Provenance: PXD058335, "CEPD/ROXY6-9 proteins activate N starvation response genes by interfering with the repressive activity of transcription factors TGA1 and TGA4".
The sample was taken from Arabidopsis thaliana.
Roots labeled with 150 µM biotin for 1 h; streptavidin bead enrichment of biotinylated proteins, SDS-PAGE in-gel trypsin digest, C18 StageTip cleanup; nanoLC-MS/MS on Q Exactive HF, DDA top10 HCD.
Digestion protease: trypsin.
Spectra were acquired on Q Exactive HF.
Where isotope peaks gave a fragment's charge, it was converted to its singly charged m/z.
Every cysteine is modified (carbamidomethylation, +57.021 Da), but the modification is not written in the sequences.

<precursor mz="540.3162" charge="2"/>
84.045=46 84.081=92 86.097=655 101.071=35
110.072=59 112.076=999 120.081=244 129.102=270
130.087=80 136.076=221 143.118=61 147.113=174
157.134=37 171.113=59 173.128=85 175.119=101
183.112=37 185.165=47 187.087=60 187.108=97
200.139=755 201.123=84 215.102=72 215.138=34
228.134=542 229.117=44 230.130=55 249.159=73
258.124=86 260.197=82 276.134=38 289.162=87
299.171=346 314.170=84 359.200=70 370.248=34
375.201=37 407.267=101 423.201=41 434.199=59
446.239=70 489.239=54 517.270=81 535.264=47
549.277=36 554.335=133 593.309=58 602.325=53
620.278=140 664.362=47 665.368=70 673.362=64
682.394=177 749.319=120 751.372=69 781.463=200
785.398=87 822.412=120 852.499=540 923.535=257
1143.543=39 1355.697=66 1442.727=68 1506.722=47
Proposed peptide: K(+27.99)AAVQFFLK
Match probability: 85%
Modified residues: formylation on K1 | Monoisotopic mass: 1078.6175 Da | Error: +0.3 ppm | Measured neutral mass: 1078.618 Da
Peaks accounted for:
- a2, 200.139
- imm L/I, 86.097
- b2, 228.134
- y7, 852.499
- b3, 299.171
- a1, 129.102
- y8, 923.535
- imm F, 120.081
- y6, 781.463
- y5, 682.394
- y1, 147.113
- y4, 554.335
- y3, 407.267
- imm K-NH3, 84.081
- y2, 260.197
- y1-NH3, 130.087
- internal-AVQF, 446.239
- y5-NH3, 665.368
- b6, 673.362
- internal-AV-CO, 143.118
- internal-AV, 171.113
- imm Q-NH3, 84.045
- internal-QFF, 423.201
- internal-QF, 276.134
- internal-VQF, 375.201
- imm Q, 101.071